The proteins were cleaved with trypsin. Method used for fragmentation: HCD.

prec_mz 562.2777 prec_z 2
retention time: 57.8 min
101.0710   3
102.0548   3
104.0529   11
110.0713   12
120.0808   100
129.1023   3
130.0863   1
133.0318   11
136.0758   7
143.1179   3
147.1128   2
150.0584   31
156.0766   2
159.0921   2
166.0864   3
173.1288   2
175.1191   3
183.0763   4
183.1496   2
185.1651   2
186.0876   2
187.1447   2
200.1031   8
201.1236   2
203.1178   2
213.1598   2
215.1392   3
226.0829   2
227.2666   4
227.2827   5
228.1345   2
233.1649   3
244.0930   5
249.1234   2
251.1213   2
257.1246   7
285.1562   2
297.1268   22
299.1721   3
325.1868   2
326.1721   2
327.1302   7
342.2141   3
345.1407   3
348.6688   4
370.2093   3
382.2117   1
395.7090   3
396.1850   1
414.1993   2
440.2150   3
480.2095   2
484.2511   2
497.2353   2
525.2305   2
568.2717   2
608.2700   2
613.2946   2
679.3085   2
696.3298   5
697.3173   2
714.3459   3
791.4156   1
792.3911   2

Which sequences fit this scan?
{"AQGINETLFM": 0.99}

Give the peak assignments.
mz,ion
101.0710,imm Q
102.0548,imm E
104.0529,imm M
120.0808,imm F
150.0584,y1
183.0763,b2-NH3
186.0876,int(QG)
187.1447,int(TL-CO)
200.1031,b2
215.1392,int(TL)
226.0829,int(NE-H2O)
228.1345,int(IN)
244.0930,int(NE)
257.1246,b3
285.1562,int(GIN)
297.1268,y2
299.1721,int(QGI)
327.1302,int(NET-H2O)
342.2141,a4
345.1407,int(NET)
370.2093,b4
414.1993,int(GINE)
484.2511,b5
613.2946,b6
696.3298,b7-H2O
697.3173,b7-NH3
714.3459,b7

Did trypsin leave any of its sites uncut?
None were missed.

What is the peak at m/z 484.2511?
m/z 484.2511 is identified as b5, representing the first 5 residues (AQGIN), charge 1+.